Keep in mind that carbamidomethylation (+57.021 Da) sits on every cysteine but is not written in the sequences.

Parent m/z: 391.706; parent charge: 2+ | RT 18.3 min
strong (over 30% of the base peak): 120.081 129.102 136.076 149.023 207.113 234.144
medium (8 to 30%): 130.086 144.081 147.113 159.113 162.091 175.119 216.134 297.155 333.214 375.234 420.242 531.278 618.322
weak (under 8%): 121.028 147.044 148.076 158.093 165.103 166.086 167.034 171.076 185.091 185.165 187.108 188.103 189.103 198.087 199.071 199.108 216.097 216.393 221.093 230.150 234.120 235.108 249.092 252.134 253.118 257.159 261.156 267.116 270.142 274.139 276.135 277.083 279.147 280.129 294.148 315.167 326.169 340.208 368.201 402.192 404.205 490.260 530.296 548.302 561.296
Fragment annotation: 120.081 = immonium F; 129.102 = y1-H2O; 130.086 = y1-NH3; 147.113 = y1; 159.113 = internal-SV-CO; 187.108 = internal-SV; 188.103 = internal-QS-CO; 198.087 = internal-QS-H2O; 207.113 = a2; 216.097 = internal-QS; 216.134 = y2-H2O; 234.144 = y2; 235.108 = b2; 274.139 = internal-SVS; 276.135 = internal-FQ; 297.155 = internal-QSV-H2O; 315.167 = internal-QSV; 333.214 = y3; 420.242 = y4; 530.296 = y5-H2O; 531.278 = y5-NH3; 548.302 = y5
Call: SFQSVSK 95%
PTMs: none
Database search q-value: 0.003
Stretches of unproven order: S1-F2

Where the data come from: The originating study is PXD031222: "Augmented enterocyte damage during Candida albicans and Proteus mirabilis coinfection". The study's record names Candida albicans and Proteus mirabilis HI4320. Sample conditions: strain: HI4320; medium: KBM cell culture medium; treatment: none (unconditioned medium); time: 5 h. Digestion protease: trypsin. Analysis was carried out on Q Exactive HF.